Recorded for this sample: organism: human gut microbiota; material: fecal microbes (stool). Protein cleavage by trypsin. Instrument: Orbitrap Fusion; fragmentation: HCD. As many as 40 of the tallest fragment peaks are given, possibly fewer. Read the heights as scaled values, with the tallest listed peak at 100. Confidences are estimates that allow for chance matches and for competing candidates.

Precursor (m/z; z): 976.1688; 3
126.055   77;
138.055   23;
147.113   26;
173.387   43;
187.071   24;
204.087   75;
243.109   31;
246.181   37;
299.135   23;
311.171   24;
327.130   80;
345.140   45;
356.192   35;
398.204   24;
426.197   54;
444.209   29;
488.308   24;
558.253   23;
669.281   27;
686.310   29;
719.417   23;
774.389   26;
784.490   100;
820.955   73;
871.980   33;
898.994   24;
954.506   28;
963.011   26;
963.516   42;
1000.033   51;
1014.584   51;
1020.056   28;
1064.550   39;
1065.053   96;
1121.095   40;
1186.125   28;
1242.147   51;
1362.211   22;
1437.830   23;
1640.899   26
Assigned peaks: {"y1": 147.11, "y2": 246.18, "y4": 488.31, "y7": 784.49, "y9": 1014.58, "y13": 1640.90, "y13²⁺": 820.96, "y17²⁺": 1000.03, "y18²⁺": 1064.55, "y19²⁺": 1121.10, "y21²⁺": 1242.15, "b2": 187.07, "b4": 345.14, "b5": 444.21, "b6": 558.25, "b7": 686.31, "y16-NH3²⁺": 963.01, "y24-NH3²⁺": 1362.21, "b4-H2O": 327.13, "b5-H2O": 426.20, "b7-NH3": 669.28, "int(NQ)": 243.11, "int(NQI)": 356.19, "y16-NH3²⁺ 13C": 963.52, "y18²⁺ 13C": 1065.05}
Sequence: ADGTVNQIEGEATPVN(hexnac)LTEPAKLEVK
Estimated confidence: 0.65
Next best: ADGTVNQIEGEAT(hexnac)PVNLTEPAKLEVK, probability 0.20
These differ only in where the modification sits.
Neutral mass: 2925.485 Da